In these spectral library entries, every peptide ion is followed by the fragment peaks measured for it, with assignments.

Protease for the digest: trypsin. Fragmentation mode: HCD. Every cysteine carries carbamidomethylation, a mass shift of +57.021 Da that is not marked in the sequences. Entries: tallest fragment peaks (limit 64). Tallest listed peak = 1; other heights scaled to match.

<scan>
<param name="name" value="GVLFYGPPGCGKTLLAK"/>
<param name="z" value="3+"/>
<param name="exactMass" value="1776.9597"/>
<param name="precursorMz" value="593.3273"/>
<mz>110.072 120.081 127.087 129.102 130.086 133.043 136.076 147.113 155.081 155.118 157.097 159.092 173.129 175.119 185.165 197.128 200.139 201.123 203.121 207.113 215.139 218.150 225.160 228.134 229.118 231.116 233.165 235.108 243.134 261.160 270.181 283.144 285.134 288.203 331.234 358.160 368.161 417.245 505.298 522.797 533.266 571.323 584.328 597.280 599.833 604.303 631.323 681.366 717.387 730.481 739.396 746.346 747.359 794.418 814.478 827.444 830.471 868.438 898.480 906.380 947.534 959.519 1044.586 1198.662</mz>
<intensity>0.24 0.72 0.38 0.71 0.12 0.12 0.45 0.31 0.23 0.20 0.24 0.08 0.13 0.28 0.11 0.11 0.09 0.40 0.15 0.11 0.14 0.24 0.12 0.10 0.24 0.09 0.35 0.10 0.09 0.13 0.36 0.18 0.10 0.12 0.09 0.20 0.08 0.12 0.11 0.36 0.12 1.00 0.13 0.09 0.53 0.26 0.15 0.23 0.27 0.11 0.08 0.13 0.11 0.11 0.08 0.11 0.23 0.10 0.10 0.12 0.16 0.15 0.61 0.09</intensity>
<annotation>"" "imm(F)" "GP-CO internal" "a2" "y1-NH3" "imm(C(cam))" "imm(Y)" "y1" "GP internal" "" "b2" "" "" "" "" "TL-H2O internal" "y2-H2O" "y2-NH3" "" "" "TL internal" "y2" "" "" "" "" "LF-CO internal" "" "" "LF internal" "b3" "" "" "" "y3" "" "FYG internal" "b4" "" "y10²⁺" "" "y11²⁺" "" "PPGCGK internal" "y12²⁺" "" "" "y13²⁺" "" "y7" "" "" "" "" "" "" "" "" "" "" "y9" "" "y10" "y12"</annotation>
</scan>
Estimated confidence: confident

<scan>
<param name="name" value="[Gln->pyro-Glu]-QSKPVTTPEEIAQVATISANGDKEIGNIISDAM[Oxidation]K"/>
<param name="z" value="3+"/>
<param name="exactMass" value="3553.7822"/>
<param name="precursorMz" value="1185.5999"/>
<mz>129.102 138.055 169.134 197.130 294.149 301.187 327.166 356.145 365.186 381.214 410.205 428.215 480.212 495.294 503.246 505.276 523.288 567.245 596.337 597.308 606.325 616.331 624.337 632.825 668.326 680.326 689.363 707.370 725.382 746.388 746.887 753.877 757.167 767.394 900.480 964.477 1077.558 1080.520 1158.939 1164.264 1164.600 1170.236 1180.601 1193.609 1206.602 1264.646 1384.208 1392.695 1415.686 1416.206 1467.234 1485.770 1517.259 1715.867 1779.832 3052.709</mz>
<intensity>0.84 0.12 0.22 0.12 0.35 0.14 0.14 0.14 0.41 0.13 0.11 0.21 0.13 0.23 0.21 0.13 0.78 0.73 0.12 0.20 0.44 0.22 0.14 0.21 0.16 0.19 0.15 0.40 0.45 0.20 0.23 0.39 0.20 0.34 0.17 0.59 0.14 0.21 0.17 0.40 1.00 0.17 0.17 0.41 0.15 0.16 0.70 0.18 0.41 0.86 0.16 0.22 0.23 0.14 0.15 0.14</intensity>
<annotation>"y1-H2O" "" "PV-CO internal" "PV internal" "y2" "y3-CH4SO" "b3" "PEE internal" "y3" "" "" "" "y4" "a5" "y5-CH4SO" "b5-H2O" "b5" "y5" "a6" "b11²⁺" "b6-H2O" "y6-CH4SO" "b6" "b12²⁺" "PEEIAQ internal" "y6" "" "b7-H2O" "b7" "b14²⁺" "b14²⁺ isotope" "y14²⁺" "" "" "y9-CH4SO" "y9" "y10" "b10" "" "precursor-CH4SO³⁺" "precursor-CH4SO³⁺ isotope" "" "" "b11" "y11" "b12" "" "b13" "" "" "" "b29-H2O²⁺" "" "" "" ""</annotation>
</scan>
Estimated confidence: confident

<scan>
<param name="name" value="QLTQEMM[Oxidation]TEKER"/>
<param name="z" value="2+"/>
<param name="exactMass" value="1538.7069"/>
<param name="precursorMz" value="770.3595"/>
<mz>129.066 129.103 175.119 196.145 197.129 212.104 214.155 216.116 216.130 224.140 225.124 230.114 242.150 258.109 298.177 303.683 304.162 308.161 325.187 326.172 343.198 359.156 414.107 432.257 436.221 444.283 450.179 453.249 454.228 485.144 558.264 561.303 583.274 591.261 617.794 649.790 662.348 682.309 706.331 706.825 708.291 720.353 720.848 729.354 729.853 738.362 738.819 745.383 752.438 753.340 761.354 761.853 809.382 876.426 940.422 1005.469 1069.463 1116.504 1133.531 1180.496 1197.526 1234.573 1281.550 1298.569</mz>
<intensity>0.11 0.08 0.62 0.31 0.59 0.12 0.85 0.34 0.48 0.23 0.09 0.30 0.44 0.08 0.08 0.09 0.20 0.10 0.28 0.30 0.20 0.08 0.24 0.33 0.07 0.24 0.07 0.07 0.06 0.41 0.09 0.07 0.22 0.09 0.09 0.24 0.46 0.20 0.08 0.53 0.07 0.19 0.24 0.85 0.92 0.10 0.46 0.38 0.32 0.17 0.51 0.73 0.26 0.63 0.38 0.59 0.43 0.17 0.38 0.07 0.28 1.00 0.09 0.49</intensity>
<annotation>"" "" "y1" "" "" "TQ-H2O internal" "a2" "" "" "b2-H2O" "b2-NH3" "TQ internal" "b2" "QE internal" "" "" "y2" "" "b3-H2O" "b3-NH3" "b3" "TQE internal" "" "y3" "" "" "" "b4-H2O" "b4-NH3" "" "" "y4" "b5-NH3" "" "y10-CH4SO²⁺" "y10²⁺" "y5" "" "y11²⁺" "" "" "" "" "" "" "precursor-CH4SO²⁺" "" "y6-CH4SO" "" "" "precursor-H2O²⁺" "precursor-NH3²⁺" "y6" "y7-CH4SO" "y7" "y8-CH4SO" "y8" "" "y9-CH4SO" "y9-NH3" "y9" "y10-CH4SO" "y10-NH3" "y10"</annotation>
</scan>
Estimated confidence: confident